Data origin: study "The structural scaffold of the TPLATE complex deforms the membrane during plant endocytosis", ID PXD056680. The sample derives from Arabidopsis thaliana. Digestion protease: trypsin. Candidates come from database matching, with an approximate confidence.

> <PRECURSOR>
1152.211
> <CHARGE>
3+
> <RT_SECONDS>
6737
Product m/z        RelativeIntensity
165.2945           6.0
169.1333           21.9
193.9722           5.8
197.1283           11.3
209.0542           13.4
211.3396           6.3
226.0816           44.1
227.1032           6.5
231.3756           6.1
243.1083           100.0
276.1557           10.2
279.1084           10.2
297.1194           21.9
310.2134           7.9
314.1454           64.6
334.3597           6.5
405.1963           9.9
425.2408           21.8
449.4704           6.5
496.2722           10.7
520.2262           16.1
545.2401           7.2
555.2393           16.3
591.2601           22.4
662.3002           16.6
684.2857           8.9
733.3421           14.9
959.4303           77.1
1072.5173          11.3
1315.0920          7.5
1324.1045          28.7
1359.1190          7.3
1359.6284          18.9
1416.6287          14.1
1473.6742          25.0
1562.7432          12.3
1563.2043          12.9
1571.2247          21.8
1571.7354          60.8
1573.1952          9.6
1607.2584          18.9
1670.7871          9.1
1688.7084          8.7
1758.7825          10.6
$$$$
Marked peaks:
m/z 276.1557: y2 +EK
m/z 405.1963: y3 +E
m/z 520.2262: y4 +D
m/z 591.2601: y5 +A
m/z 662.3002: y6 +A
m/z 733.3421: y7 +A
m/z 959.4303: y9 +PE
m/z 1072.5173: y10 +L
m/z 1359.1190: y26^2
m/z 1416.6287: y27^2 +D
m/z 1571.2247: y30^2 +PVL
m/z 1670.7871: y32^2 +QA
m/z 243.1083: b2 +NQ
m/z 314.1454: b3 +A
m/z 1315.0920: y25-NH3^2
m/z 1562.7432: y30-NH3^2
m/z 226.0816: b2-NH3
m/z 297.1194: b3-NH3
m/z 169.1333: internal PV-CO
m/z 197.1283: internal PV
m/z 227.1032: internal PE
m/z 310.2134: internal PVL
m/z 425.2408: internal PVLD
m/z 496.2722: internal PVLDA
m/z 555.2393: internal PEAAAD
m/z 1359.6284: y26^2 iso1
m/z 1571.7354: y30^2 iso1
Sequences that fit:
1) NQAPVLDAPFANH(cam)LGNGYSASSNLPEAAADEEK: very low, 30%